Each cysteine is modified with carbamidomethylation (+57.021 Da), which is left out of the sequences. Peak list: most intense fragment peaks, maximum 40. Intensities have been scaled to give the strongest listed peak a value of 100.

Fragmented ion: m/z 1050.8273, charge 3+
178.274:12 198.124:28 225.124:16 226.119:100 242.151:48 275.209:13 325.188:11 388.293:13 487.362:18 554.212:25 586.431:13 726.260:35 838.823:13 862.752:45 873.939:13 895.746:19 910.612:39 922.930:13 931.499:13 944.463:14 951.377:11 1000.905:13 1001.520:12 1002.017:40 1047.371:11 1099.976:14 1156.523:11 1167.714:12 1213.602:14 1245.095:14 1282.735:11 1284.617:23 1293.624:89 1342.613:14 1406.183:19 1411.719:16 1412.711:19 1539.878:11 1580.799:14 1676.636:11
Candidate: unidentified
Measured neutral mass: 3149.460 Da

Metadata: Species listed for the study: Saccharomyces cerevisiae and Homo sapiens. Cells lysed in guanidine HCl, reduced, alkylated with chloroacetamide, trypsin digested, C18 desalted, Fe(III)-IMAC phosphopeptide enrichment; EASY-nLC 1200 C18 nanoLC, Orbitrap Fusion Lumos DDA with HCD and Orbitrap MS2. Experimental condition: extract: phosphopeptides (Fe(III)-IMAC enrichment). Source instrument: Orbitrap Fusion Lumos.